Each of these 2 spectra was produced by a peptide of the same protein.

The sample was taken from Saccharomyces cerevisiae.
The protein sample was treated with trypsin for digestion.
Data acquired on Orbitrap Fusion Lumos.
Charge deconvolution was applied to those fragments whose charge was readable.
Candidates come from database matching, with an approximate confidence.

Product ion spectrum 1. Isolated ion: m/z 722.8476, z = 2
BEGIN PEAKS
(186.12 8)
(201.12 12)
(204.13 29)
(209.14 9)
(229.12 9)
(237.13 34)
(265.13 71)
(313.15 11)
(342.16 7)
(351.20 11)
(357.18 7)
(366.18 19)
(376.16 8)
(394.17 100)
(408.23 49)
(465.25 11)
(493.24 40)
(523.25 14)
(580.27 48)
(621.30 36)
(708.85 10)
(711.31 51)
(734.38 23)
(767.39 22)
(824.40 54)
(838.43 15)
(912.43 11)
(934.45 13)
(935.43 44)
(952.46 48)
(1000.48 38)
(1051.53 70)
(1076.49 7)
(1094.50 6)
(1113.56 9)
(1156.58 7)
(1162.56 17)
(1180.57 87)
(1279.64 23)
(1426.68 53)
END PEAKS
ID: (fo)-HVEVQLMGDGFGK
ID confidence: probable, 90%
Fragment ions: 394.17 b3, 1180.57 y11, 265.13 b2, 1051.53 y10, 824.40 y8, 711.31 y7, 408.23 y4, 580.27 y6, 952.46 y9, 935.43 y9-NH3, 493.24 b4, 621.30 b5, 237.13 a2, 204.13 y2, 734.38 b6, 1279.64 y12, 366.18 a3, 1162.56 y11-H2O, 523.25 y5, 934.45 y9-H2O, 201.12 internal-VE-CO, 351.20 y3, 465.25 a4, 229.12 internal-VE, 186.12 y2-H2O, 376.16 b3-H2O, 357.18 internal-EVQ, 1076.49 b10-H2O, 1094.50 b10

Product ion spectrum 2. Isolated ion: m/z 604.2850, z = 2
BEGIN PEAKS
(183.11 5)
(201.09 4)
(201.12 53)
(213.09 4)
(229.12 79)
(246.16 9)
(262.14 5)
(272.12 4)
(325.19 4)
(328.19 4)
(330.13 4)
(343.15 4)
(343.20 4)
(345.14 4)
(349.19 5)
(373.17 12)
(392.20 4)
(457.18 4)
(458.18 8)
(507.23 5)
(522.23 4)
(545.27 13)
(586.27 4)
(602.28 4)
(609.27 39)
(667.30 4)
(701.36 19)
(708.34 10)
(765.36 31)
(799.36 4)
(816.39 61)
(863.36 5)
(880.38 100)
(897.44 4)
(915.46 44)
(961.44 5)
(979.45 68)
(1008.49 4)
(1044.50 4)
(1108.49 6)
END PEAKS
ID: VEVN(deam)GVSM(ox)EAR
ID confidence: secure, 99%
Fragment ions: 880.38 y8, 229.12 b2, 979.45 y9, 816.39 y8-CH4SO, 201.12 a2, 915.46 y9-CH4SO, 609.27 y5, 765.36 y7, 701.36 y7-CH4SO, 545.27 y5-CH4SO, 708.34 y6, 246.16 y2, 1108.49 y10, 863.36 y8-NH3, 961.44 y9-H2O, 1044.50 y10-CH4SO, 272.12 internal-VN(deam)G, 201.09 internal-EA, 328.19 b3, 522.23 y4

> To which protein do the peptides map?
Urea amidolyase (DUR1,2, P32528).